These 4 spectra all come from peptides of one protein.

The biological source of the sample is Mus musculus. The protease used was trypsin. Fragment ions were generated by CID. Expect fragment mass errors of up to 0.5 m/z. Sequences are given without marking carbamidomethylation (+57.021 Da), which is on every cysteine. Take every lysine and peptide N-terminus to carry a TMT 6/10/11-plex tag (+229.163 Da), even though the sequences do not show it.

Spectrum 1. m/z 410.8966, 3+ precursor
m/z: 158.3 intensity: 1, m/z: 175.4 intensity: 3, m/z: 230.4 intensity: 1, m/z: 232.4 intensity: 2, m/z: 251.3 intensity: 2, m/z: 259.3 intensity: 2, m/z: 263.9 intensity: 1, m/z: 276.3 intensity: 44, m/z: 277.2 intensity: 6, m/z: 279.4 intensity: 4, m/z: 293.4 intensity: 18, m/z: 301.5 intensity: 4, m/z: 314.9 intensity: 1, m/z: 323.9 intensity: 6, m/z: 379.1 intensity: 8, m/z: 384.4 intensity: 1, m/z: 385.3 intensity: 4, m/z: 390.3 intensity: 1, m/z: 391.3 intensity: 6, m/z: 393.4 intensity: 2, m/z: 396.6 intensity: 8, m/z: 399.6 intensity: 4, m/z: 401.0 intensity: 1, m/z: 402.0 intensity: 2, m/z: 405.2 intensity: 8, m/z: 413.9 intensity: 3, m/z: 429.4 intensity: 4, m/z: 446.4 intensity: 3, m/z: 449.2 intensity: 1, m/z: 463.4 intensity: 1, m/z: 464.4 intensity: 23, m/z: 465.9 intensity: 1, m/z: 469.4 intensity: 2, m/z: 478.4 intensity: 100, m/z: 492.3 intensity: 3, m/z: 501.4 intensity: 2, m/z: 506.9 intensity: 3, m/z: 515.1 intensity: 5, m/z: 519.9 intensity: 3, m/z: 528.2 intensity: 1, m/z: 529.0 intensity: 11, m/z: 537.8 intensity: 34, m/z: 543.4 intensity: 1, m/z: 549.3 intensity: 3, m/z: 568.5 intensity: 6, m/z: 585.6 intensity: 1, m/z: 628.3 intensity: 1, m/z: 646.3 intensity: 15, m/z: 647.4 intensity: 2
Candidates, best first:
1) AQRPGSETR (secure)
Fragment annotation:
m/z: 158.3 intensity: 1 id: unknown, m/z: 175.4 intensity: 3 id: y1, m/z: 230.4 intensity: 1 id: unknown, m/z: 232.4 intensity: 2 id: unknown, m/z: 251.3 intensity: 2 id: unknown, m/z: 259.3 intensity: 2 id: unknown, m/z: 263.9 intensity: 1 id: unknown, m/z: 276.3 intensity: 44 id: y2, m/z: 277.2 intensity: 6 id: unknown, m/z: 279.4 intensity: 4 id: unknown, m/z: 293.4 intensity: 18 id: b3++, m/z: 301.5 intensity: 4 id: b1, m/z: 314.9 intensity: 1 id: unknown, m/z: 323.9 intensity: 6 id: y6++, m/z: 379.1 intensity: 8 id: unknown, m/z: 384.4 intensity: 1 id: unknown, m/z: 385.3 intensity: 4 id: unknown, m/z: 390.3 intensity: 1 id: unknown, m/z: 391.3 intensity: 6 id: unknown, m/z: 393.4 intensity: 2 id: unknown, m/z: 396.6 intensity: 8 id: unknown, m/z: 399.6 intensity: 4 id: unknown, m/z: 401.0 intensity: 1 id: unknown, m/z: 402.0 intensity: 2 id: unknown, m/z: 405.2 intensity: 8 id: unknown, m/z: 413.9 intensity: 3 id: b6++, m/z: 429.4 intensity: 4 id: b2, m/z: 446.4 intensity: 3 id: unknown, m/z: 449.2 intensity: 1 id: unknown, m/z: 463.4 intensity: 1 id: unknown, m/z: 464.4 intensity: 23 id: unknown, m/z: 465.9 intensity: 1 id: unknown, m/z: 469.4 intensity: 2 id: unknown, m/z: 478.4 intensity: 100 id: b7++, m/z: 492.3 intensity: 3 id: y4, m/z: 501.4 intensity: 2 id: unknown, m/z: 506.9 intensity: 3 id: unknown, m/z: 515.1 intensity: 5 id: unknown, m/z: 519.9 intensity: 3 id: unknown, m/z: 528.2 intensity: 1 id: unknown, m/z: 529.0 intensity: 11 id: b8++, m/z: 537.8 intensity: 34 id: unknown, m/z: 543.4 intensity: 1 id: unknown, m/z: 549.3 intensity: 3 id: y5, m/z: 568.5 intensity: 6 id: b3-NH3, m/z: 585.6 intensity: 1 id: unknown, m/z: 628.3 intensity: 1 id: unknown, m/z: 646.3 intensity: 15 id: y6, m/z: 647.4 intensity: 2 id: y6 M+1

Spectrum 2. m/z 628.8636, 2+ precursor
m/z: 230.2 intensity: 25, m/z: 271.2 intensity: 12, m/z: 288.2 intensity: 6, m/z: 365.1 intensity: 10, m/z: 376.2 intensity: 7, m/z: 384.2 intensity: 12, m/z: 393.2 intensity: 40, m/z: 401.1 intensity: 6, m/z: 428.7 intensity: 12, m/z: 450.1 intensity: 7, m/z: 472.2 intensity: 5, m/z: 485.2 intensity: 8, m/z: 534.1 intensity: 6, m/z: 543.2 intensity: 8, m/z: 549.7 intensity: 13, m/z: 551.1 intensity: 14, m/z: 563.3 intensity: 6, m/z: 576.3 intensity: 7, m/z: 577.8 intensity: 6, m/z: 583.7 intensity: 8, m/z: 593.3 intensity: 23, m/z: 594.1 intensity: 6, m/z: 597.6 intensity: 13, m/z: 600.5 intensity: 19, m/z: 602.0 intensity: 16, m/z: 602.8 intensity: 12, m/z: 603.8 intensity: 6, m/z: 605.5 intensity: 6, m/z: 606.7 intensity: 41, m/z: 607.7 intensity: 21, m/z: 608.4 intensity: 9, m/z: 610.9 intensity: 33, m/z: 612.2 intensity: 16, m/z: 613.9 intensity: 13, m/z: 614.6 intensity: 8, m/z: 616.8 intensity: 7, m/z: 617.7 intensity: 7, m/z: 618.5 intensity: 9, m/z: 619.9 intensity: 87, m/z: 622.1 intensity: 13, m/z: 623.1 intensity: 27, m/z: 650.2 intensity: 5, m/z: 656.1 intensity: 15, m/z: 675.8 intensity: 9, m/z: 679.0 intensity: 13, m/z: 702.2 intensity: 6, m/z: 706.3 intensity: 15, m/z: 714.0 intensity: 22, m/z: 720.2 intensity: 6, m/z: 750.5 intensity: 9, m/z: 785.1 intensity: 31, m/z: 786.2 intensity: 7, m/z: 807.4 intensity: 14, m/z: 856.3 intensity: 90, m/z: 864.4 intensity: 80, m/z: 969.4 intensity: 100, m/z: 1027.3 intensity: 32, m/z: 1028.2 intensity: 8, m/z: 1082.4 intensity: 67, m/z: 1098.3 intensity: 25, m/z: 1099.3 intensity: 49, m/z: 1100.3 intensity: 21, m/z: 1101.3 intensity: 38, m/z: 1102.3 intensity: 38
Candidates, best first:
1) YGTYAALLR (secure)
Fragment annotation:
m/z: 230.2 intensity: 25 id: unknown, m/z: 271.2 intensity: 12 id: unknown, m/z: 288.2 intensity: 6 id: y2, m/z: 365.1 intensity: 10 id: a1, m/z: 376.2 intensity: 7 id: unknown, m/z: 384.2 intensity: 12 id: y3-NH3, m/z: 393.2 intensity: 40 id: b1, m/z: 401.1 intensity: 6 id: y3, m/z: 428.7 intensity: 12 id: unknown, m/z: 450.1 intensity: 7 id: b2, m/z: 472.2 intensity: 5 id: y4, m/z: 485.2 intensity: 8 id: unknown, m/z: 534.1 intensity: 6 id: b3-NH3, m/z: 543.2 intensity: 8 id: y5, m/z: 549.7 intensity: 13 id: unknown, m/z: 551.1 intensity: 14 id: b3, m/z: 563.3 intensity: 6 id: unknown, m/z: 576.3 intensity: 7 id: unknown, m/z: 577.8 intensity: 6 id: unknown, m/z: 583.7 intensity: 8 id: unknown, m/z: 593.3 intensity: 23 id: unknown, m/z: 594.1 intensity: 6 id: unknown, m/z: 597.6 intensity: 13 id: unknown, m/z: 600.5 intensity: 19 id: unknown, m/z: 602.0 intensity: 16 id: unknown, m/z: 602.8 intensity: 12 id: unknown, m/z: 603.8 intensity: 6 id: unknown, m/z: 605.5 intensity: 6 id: unknown, m/z: 606.7 intensity: 41 id: unknown, m/z: 607.7 intensity: 21 id: unknown, m/z: 608.4 intensity: 9 id: unknown, m/z: 610.9 intensity: 33 id: unknown, m/z: 612.2 intensity: 16 id: unknown, m/z: 613.9 intensity: 13 id: unknown, m/z: 614.6 intensity: 8 id: unknown, m/z: 616.8 intensity: 7 id: unknown, m/z: 617.7 intensity: 7 id: unknown, m/z: 618.5 intensity: 9 id: unknown, m/z: 619.9 intensity: 87 id: precursor-H2O++, m/z: 622.1 intensity: 13 id: unknown, m/z: 623.1 intensity: 27 id: unknown, m/z: 650.2 intensity: 5 id: unknown, m/z: 656.1 intensity: 15 id: unknown, m/z: 675.8 intensity: 9 id: unknown, m/z: 679.0 intensity: 13 id: unknown, m/z: 702.2 intensity: 6 id: unknown, m/z: 706.3 intensity: 15 id: y6, m/z: 714.0 intensity: 22 id: unknown, m/z: 720.2 intensity: 6 id: unknown, m/z: 750.5 intensity: 9 id: unknown, m/z: 785.1 intensity: 31 id: b5, m/z: 786.2 intensity: 7 id: b5 M+1, m/z: 807.4 intensity: 14 id: y7, m/z: 856.3 intensity: 90 id: b6, m/z: 864.4 intensity: 80 id: y8, m/z: 969.4 intensity: 100 id: b7, m/z: 1027.3 intensity: 32 id: unknown, m/z: 1028.2 intensity: 8 id: unknown, m/z: 1082.4 intensity: 67 id: b8, m/z: 1098.3 intensity: 25 id: unknown, m/z: 1099.3 intensity: 49 id: unknown, m/z: 1100.3 intensity: 21 id: unknown, m/z: 1101.3 intensity: 38 id: unknown, m/z: 1102.3 intensity: 38 id: unknown

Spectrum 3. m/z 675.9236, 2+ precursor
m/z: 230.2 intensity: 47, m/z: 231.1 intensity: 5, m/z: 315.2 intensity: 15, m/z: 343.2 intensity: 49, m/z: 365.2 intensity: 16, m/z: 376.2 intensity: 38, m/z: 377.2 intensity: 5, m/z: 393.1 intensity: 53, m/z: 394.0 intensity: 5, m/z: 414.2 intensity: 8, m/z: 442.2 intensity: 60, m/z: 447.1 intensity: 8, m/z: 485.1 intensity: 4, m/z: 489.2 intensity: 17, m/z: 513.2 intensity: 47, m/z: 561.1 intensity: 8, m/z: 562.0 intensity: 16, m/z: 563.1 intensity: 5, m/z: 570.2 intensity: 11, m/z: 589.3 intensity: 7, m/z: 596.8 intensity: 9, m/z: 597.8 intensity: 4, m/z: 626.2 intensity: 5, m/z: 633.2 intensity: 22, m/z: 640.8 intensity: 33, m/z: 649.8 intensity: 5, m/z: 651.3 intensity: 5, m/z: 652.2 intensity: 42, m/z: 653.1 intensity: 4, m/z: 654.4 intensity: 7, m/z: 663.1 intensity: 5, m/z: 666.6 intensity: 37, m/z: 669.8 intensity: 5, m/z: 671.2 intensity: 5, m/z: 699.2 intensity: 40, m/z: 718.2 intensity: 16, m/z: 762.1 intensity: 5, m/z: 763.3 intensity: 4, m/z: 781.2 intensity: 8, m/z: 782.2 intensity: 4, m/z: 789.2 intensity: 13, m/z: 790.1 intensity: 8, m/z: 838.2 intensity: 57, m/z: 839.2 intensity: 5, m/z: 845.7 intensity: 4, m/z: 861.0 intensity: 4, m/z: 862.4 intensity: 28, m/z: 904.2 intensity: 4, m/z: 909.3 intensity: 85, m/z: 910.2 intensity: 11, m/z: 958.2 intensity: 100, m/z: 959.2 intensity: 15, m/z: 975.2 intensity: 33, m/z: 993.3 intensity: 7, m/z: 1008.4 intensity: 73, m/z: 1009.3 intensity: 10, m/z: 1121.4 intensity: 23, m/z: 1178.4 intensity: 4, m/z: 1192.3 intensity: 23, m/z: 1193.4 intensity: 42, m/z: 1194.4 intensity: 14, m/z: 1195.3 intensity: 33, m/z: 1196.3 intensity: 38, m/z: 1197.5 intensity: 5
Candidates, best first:
1) LVAGEYLK (secure)
Fragment annotation:
m/z: 230.2 intensity: 47 id: unknown, m/z: 231.1 intensity: 5 id: unknown, m/z: 315.2 intensity: 15 id: a1, m/z: 343.2 intensity: 49 id: b1, m/z: 365.2 intensity: 16 id: unknown, m/z: 376.2 intensity: 38 id: y1, m/z: 377.2 intensity: 5 id: y1 M+1, m/z: 393.1 intensity: 53 id: unknown, m/z: 394.0 intensity: 5 id: unknown, m/z: 414.2 intensity: 8 id: a2, m/z: 442.2 intensity: 60 id: b2, m/z: 447.1 intensity: 8 id: unknown, m/z: 485.1 intensity: 4 id: a3, m/z: 489.2 intensity: 17 id: y2, m/z: 513.2 intensity: 47 id: b3, m/z: 561.1 intensity: 8 id: unknown, m/z: 562.0 intensity: 16 id: unknown, m/z: 563.1 intensity: 5 id: unknown, m/z: 570.2 intensity: 11 id: b4, m/z: 589.3 intensity: 7 id: unknown, m/z: 596.8 intensity: 9 id: unknown, m/z: 597.8 intensity: 4 id: unknown, m/z: 626.2 intensity: 5 id: unknown, m/z: 633.2 intensity: 22 id: unknown, m/z: 640.8 intensity: 33 id: unknown, m/z: 649.8 intensity: 5 id: unknown, m/z: 651.3 intensity: 5 id: unknown, m/z: 652.2 intensity: 42 id: y3, m/z: 653.1 intensity: 4 id: y3 M+1, m/z: 654.4 intensity: 7 id: unknown, m/z: 663.1 intensity: 5 id: unknown, m/z: 666.6 intensity: 37 id: precursor-H2O++, m/z: 669.8 intensity: 5 id: unknown, m/z: 671.2 intensity: 5 id: a5, m/z: 699.2 intensity: 40 id: b5, m/z: 718.2 intensity: 16 id: unknown, m/z: 762.1 intensity: 5 id: unknown, m/z: 763.3 intensity: 4 id: unknown, m/z: 781.2 intensity: 8 id: y4, m/z: 782.2 intensity: 4 id: y4 M+1, m/z: 789.2 intensity: 13 id: unknown, m/z: 790.1 intensity: 8 id: unknown, m/z: 838.2 intensity: 57 id: y5, m/z: 839.2 intensity: 5 id: y5 M+1, m/z: 845.7 intensity: 4 id: unknown, m/z: 861.0 intensity: 4 id: unknown, m/z: 862.4 intensity: 28 id: b6, m/z: 904.2 intensity: 4 id: unknown, m/z: 909.3 intensity: 85 id: y6, m/z: 910.2 intensity: 11 id: y6 M+1, m/z: 958.2 intensity: 100 id: unknown, m/z: 959.2 intensity: 15 id: unknown, m/z: 975.2 intensity: 33 id: b7, m/z: 993.3 intensity: 7 id: unknown, m/z: 1008.4 intensity: 73 id: y7, m/z: 1009.3 intensity: 10 id: y7 M+1, m/z: 1121.4 intensity: 23 id: unknown, m/z: 1178.4 intensity: 4 id: unknown, m/z: 1192.3 intensity: 23 id: unknown, m/z: 1193.4 intensity: 42 id: unknown, m/z: 1194.4 intensity: 14 id: unknown, m/z: 1195.3 intensity: 33 id: unknown, m/z: 1196.3 intensity: 38 id: unknown, m/z: 1197.5 intensity: 5 id: unknown

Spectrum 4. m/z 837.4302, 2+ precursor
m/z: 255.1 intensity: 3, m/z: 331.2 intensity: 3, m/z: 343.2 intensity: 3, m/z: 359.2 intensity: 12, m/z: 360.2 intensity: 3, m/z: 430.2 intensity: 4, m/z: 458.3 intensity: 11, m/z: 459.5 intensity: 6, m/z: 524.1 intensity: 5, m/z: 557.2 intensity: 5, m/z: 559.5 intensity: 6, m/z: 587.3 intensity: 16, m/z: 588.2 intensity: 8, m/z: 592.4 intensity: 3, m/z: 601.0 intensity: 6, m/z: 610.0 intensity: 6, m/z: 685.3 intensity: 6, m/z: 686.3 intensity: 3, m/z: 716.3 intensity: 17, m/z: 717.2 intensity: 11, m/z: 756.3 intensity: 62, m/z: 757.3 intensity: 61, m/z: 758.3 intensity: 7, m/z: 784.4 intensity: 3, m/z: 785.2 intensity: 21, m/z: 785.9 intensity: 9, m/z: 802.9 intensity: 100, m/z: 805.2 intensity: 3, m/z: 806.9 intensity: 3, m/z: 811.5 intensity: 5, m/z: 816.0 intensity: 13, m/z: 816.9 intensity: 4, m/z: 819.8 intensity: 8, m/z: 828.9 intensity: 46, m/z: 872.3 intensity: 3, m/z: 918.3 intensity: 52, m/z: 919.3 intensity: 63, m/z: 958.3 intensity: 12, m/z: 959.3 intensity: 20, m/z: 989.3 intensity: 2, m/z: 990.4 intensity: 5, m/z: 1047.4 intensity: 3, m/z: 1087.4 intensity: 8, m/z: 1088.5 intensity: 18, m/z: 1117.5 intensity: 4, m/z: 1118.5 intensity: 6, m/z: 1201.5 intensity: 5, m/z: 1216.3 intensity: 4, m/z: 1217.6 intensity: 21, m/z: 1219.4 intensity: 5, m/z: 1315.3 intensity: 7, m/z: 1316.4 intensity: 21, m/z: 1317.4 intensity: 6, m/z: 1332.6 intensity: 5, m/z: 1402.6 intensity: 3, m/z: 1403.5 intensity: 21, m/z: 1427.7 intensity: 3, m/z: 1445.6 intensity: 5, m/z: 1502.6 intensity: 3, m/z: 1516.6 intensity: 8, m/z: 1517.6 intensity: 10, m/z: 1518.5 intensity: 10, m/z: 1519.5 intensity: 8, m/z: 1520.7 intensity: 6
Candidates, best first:
1) EVEESDAGATLAPR (secure)
Fragment annotation:
m/z: 255.1 intensity: 3 id: y2-NH3, m/z: 331.2 intensity: 3 id: a1, m/z: 343.2 intensity: 3 id: y3, m/z: 359.2 intensity: 12 id: b1, m/z: 360.2 intensity: 3 id: b1 M+1, m/z: 430.2 intensity: 4 id: a2, m/z: 458.3 intensity: 11 id: b2, m/z: 459.5 intensity: 6 id: unknown, m/z: 524.1 intensity: 5 id: unknown, m/z: 557.2 intensity: 5 id: y5, m/z: 559.5 intensity: 6 id: unknown, m/z: 587.3 intensity: 16 id: b3, m/z: 588.2 intensity: 8 id: unknown, m/z: 592.4 intensity: 3 id: unknown, m/z: 601.0 intensity: 6 id: unknown, m/z: 610.0 intensity: 6 id: unknown, m/z: 685.3 intensity: 6 id: y7, m/z: 686.3 intensity: 3 id: unknown, m/z: 716.3 intensity: 17 id: b4, m/z: 717.2 intensity: 11 id: unknown, m/z: 756.3 intensity: 62 id: y8, m/z: 757.3 intensity: 61 id: unknown, m/z: 758.3 intensity: 7 id: unknown, m/z: 784.4 intensity: 3 id: unknown, m/z: 785.2 intensity: 21 id: b5-H2O, m/z: 785.9 intensity: 9 id: unknown, m/z: 802.9 intensity: 100 id: unknown, m/z: 805.2 intensity: 3 id: unknown, m/z: 806.9 intensity: 3 id: unknown, m/z: 811.5 intensity: 5 id: unknown, m/z: 816.0 intensity: 13 id: unknown, m/z: 816.9 intensity: 4 id: unknown, m/z: 819.8 intensity: 8 id: unknown, m/z: 828.9 intensity: 46 id: unknown, m/z: 872.3 intensity: 3 id: unknown, m/z: 918.3 intensity: 52 id: b6, m/z: 919.3 intensity: 63 id: unknown, m/z: 958.3 intensity: 12 id: y10, m/z: 959.3 intensity: 20 id: unknown, m/z: 989.3 intensity: 2 id: b7, m/z: 990.4 intensity: 5 id: unknown, m/z: 1047.4 intensity: 3 id: unknown, m/z: 1087.4 intensity: 8 id: y11, m/z: 1088.5 intensity: 18 id: unknown, m/z: 1117.5 intensity: 4 id: b9, m/z: 1118.5 intensity: 6 id: unknown, m/z: 1201.5 intensity: 5 id: unknown, m/z: 1216.3 intensity: 4 id: unknown, m/z: 1217.6 intensity: 21 id: unknown, m/z: 1219.4 intensity: 5 id: unknown, m/z: 1315.3 intensity: 7 id: unknown, m/z: 1316.4 intensity: 21 id: unknown, m/z: 1317.4 intensity: 6 id: unknown, m/z: 1332.6 intensity: 5 id: unknown, m/z: 1402.6 intensity: 3 id: b12, m/z: 1403.5 intensity: 21 id: unknown, m/z: 1427.7 intensity: 3 id: unknown, m/z: 1445.6 intensity: 5 id: unknown, m/z: 1502.6 intensity: 3 id: unknown, m/z: 1516.6 intensity: 8 id: unknown, m/z: 1517.6 intensity: 10 id: unknown, m/z: 1518.5 intensity: 10 id: unknown, m/z: 1519.5 intensity: 8 id: unknown, m/z: 1520.7 intensity: 6 id: unknown

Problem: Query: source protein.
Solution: PH and SEC7 domain-containing protein 1 (Psd, Q5DTT2).

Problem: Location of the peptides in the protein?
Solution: EVEESDAGATLAPR (483-496), LVAGEYLK (589-596), YGTYAALLR (952-960), AQRPGSETR (1006-1014).

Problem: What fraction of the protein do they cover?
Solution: That is 40 of 1024 residues, so 4%.